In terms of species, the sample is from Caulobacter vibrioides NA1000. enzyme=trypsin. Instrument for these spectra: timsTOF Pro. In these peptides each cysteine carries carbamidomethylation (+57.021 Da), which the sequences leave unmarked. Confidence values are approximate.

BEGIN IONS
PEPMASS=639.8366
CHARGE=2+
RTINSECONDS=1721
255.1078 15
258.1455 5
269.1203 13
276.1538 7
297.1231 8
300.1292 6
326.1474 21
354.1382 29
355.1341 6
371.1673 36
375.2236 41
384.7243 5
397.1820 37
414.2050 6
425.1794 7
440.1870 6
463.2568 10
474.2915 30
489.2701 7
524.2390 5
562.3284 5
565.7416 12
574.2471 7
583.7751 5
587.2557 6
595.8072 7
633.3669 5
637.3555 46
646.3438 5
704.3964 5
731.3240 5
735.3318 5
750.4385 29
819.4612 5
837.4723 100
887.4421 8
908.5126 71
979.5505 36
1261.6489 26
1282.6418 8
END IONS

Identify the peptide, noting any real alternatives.
1) AGGNAASLYVVEK	99%

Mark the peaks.
mz,ion
276.1538,y2+ +EK
375.2236,y3+ +V
474.2915,y4+ +V
637.3555,y5+ +Y
750.4385,y6+ +L
837.4723,y7+ +S
908.5126,y8+ +A
979.5505,y9+ +A
300.1292,b4+
371.1673,b5+ +A
258.1455,y2-H2O+
819.4612,y7-H2O+
595.8072,y12-NH3++
354.1382,b5-NH3+
425.1794,b6-NH3+
463.2568,SLYV internal

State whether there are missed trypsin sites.
Missed sites: 0.

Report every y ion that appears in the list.
y2, y3, y4, y5, y6, y7, y8 and y9.